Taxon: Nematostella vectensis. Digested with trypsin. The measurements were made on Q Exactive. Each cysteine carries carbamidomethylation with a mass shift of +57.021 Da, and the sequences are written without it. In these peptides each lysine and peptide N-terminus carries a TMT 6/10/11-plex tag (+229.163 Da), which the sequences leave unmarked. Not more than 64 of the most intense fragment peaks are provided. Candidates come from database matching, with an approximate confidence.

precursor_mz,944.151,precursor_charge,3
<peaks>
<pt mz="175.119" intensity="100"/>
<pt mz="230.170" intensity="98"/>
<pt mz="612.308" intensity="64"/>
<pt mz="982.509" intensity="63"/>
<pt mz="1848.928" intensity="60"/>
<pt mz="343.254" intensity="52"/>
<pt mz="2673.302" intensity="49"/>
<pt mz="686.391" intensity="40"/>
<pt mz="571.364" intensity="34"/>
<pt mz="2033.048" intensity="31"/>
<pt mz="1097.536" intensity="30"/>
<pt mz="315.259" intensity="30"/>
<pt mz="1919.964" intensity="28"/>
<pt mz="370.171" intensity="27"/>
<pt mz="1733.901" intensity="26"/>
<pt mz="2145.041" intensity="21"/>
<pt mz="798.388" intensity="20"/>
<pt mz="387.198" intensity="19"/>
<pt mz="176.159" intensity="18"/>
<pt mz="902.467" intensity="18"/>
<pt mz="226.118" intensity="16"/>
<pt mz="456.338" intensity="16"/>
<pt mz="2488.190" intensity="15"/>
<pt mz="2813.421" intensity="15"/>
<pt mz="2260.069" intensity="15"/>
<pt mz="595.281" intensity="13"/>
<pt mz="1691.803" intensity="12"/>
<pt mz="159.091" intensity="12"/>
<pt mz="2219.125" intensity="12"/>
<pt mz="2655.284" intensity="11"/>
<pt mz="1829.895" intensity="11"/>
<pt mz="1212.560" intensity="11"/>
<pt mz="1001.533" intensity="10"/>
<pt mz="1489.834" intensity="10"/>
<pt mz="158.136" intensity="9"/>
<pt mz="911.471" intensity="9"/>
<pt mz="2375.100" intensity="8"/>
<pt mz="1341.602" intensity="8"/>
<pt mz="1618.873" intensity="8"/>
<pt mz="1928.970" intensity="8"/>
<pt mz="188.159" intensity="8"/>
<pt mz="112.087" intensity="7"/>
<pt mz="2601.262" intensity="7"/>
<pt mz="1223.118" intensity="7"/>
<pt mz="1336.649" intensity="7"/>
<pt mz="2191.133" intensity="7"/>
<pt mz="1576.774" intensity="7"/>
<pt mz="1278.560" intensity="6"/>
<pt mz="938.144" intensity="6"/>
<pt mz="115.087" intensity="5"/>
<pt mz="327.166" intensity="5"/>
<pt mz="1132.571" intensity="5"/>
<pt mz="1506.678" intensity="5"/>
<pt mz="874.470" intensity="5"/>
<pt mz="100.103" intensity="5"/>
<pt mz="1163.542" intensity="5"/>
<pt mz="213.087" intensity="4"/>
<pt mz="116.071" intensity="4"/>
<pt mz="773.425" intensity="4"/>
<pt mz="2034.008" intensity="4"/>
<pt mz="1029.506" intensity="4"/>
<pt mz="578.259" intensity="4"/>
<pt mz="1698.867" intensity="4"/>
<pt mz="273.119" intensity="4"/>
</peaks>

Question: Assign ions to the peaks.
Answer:
ion	m/z
y1 +R	175.119
y3 +PD	387.198
y5 +PQ	612.308
y6 +W	798.388
y7 +L	911.471
y8 +A	982.509
y9 +D	1097.536
y10 +D	1212.560
y11 +E	1341.602
y12 +K	1698.867
y13 +M	1829.895
y14 +V	1928.970
y15++ +E	1029.506
y16 +S	2145.041
y17 +D	2260.069
y18 +D	2375.100
y19 +I	2488.190
b1 +I	343.254
b2 +I	456.338
b3 +D	571.364
b4 +D	686.391
b5 +S	773.425
b6 +E	902.467
b7 +V	1001.533
b8 +M	1132.571
b9 +K	1489.834
b10 +E	1618.873
b11 +D	1733.901
b12 +D	1848.928
b13 +A	1919.964
b14 +L	2033.048
b15 +W	2219.125
y2-NH3	273.119
y3-NH3	370.171
y5-NH3	595.281
a1	315.259
a6	874.470
a15	2191.133
precursor-H2O+++	938.144
internal PD	213.087
internal PQ	226.118
immonium R-NH3	112.087
immonium W	159.091
intact tag	230.170

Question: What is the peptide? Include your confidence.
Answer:
  IIDDSEVMKEDDALWPQPDR (confidence 99%)

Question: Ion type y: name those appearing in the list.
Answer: y1, y3, y5, y6, y7, y8, y9, y10, y11, y12, y13, y14, y15, y16, y17, y18 and y19.

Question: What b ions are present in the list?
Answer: b1, b2, b3, b4, b5, b6, b7, b8, b9, b10, b11, b12, b13, b14 and b15.

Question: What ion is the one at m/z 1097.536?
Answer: m/z 1097.536 is due to y9, that is, the last 9 residues (DALWPQPDR), charge 1+.